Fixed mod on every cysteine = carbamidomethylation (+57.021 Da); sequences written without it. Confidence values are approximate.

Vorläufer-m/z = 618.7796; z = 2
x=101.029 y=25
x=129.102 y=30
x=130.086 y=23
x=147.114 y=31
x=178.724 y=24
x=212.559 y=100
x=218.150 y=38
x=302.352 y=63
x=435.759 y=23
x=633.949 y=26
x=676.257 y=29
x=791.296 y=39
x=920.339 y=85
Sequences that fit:
  [Formyl]-DRDNFDEVAK [moderate, 80%]
Observed mass: 1235.545 Da
Marked peaks: {"b7": 920.339, "b6": 791.296, "y2": 218.150, "y1": 147.114, "y1-H2O": 129.102, "y1-NH3": 130.086}

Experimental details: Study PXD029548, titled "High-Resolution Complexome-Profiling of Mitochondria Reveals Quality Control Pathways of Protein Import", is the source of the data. The analysed material came from Saccharomyces cerevisiae. Mitochondria (1 mg) isolated by differential centrifugation, solubilised in 1% digitonin, separated by blue native gradient PAGE, cryo-sliced (300 µm); slices digested and analysed by LC-MS/MS on an Orbitrap Exploris 480. Experimental condition: material: isolated mitochondria; extract: digitonin-solubilised protein complexes, blue native gel slice; fraction: gel slice 113. Digestion of the proteins employed trypsin. Measurements were performed with Orbitrap Exploris 480 as the instrument.